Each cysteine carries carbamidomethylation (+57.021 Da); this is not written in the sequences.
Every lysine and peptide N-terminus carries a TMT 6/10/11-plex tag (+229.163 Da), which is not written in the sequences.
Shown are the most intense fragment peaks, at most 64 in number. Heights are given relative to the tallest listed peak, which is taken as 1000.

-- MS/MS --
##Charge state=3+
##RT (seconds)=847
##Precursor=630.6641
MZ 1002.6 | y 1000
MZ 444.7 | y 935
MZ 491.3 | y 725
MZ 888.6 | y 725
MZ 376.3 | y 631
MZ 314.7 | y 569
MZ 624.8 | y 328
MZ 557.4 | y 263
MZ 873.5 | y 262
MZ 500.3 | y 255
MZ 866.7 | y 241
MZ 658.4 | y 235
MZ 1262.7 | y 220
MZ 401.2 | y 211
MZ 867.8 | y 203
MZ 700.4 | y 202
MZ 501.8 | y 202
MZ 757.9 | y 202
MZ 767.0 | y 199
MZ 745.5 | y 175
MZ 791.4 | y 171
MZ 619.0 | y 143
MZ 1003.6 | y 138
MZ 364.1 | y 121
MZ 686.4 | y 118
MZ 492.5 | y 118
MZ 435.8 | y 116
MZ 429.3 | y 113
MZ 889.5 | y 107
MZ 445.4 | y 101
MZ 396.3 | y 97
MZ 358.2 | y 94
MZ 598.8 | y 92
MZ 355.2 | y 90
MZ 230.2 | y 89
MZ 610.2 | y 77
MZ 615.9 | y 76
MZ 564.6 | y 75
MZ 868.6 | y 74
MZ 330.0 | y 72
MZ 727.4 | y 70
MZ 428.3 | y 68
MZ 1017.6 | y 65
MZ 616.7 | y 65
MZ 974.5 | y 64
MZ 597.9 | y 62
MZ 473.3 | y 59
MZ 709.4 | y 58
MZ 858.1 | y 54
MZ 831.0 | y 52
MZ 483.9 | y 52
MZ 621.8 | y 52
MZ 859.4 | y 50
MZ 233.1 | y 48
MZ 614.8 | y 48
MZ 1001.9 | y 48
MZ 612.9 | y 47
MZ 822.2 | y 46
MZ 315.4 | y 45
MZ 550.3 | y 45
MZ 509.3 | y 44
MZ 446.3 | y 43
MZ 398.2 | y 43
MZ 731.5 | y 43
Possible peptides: {"QAQTSQEPYHDK": "almost certain"}
Modified residues: only the fixed ones
Calculated mass: 1888.9685 Da
Error: +1.0 ppm
Intensity explained: 74%
Cleavages seen: 11 of 11
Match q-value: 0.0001
Protein's organism: Homo sapiens
Precursor neutral mass: 1888.970 Da
Stretches of unproven order: none
Identified fragments: 376.3 is y(1) +K | 491.3 is y(2) +D | 314.7 is y(3) 2+ +H | 791.4 is y(4) +Y | 396.3 is y(4) 2+ | 888.6 is y(5) +P | 444.7 is y(5) 2+ | 1017.6 is y(6) +E | 509.3 is y(6) 2+ | 731.5 is y(10) 2+ | 767.0 is y(11) 2+ +A | 358.2 is b(1) +Q | 429.3 is b(2) +A | 557.4 is b(3) +Q | 658.4 is b(4) +T | 745.5 is b(5) +S | 873.5 is b(6) +Q | 1002.6 is b(7) +E | 501.8 is b(7) 2+ | 550.3 is b(8) 2+ +P | 1262.7 is b(9) +Y | 700.4 is b(10) 2+ +H | 473.3 is y(2)-H2O | 500.3 is y(6)-H2O 2+ | 727.4 is b(5)-H2O | 428.3 is b(6)-H2O 2+ | 757.9 is b(11) 2+ or y(11)-H2O 2+ | 624.8 is parent-H2O 3+ | 889.5 is y(5) 13C | 1003.6 is b(7) 13C

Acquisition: The sample was taken from Homo sapiens. Sample details: run type: fraction series; strain: Jurkat; material: cells; health: T-cell acute lymphoblastic leukemia cell line; time: 4 hours; tmt channels: vehicle (DMSO) x3, ALV1 1 µM, ALV2 1 µM; fraction: 8. Enzyme: trypsin. The fragmentation method was CID, and the measurements were made on Orbitrap Fusion Lumos. Fragments were measured at unit resolution, so match them within 0.5 m/z.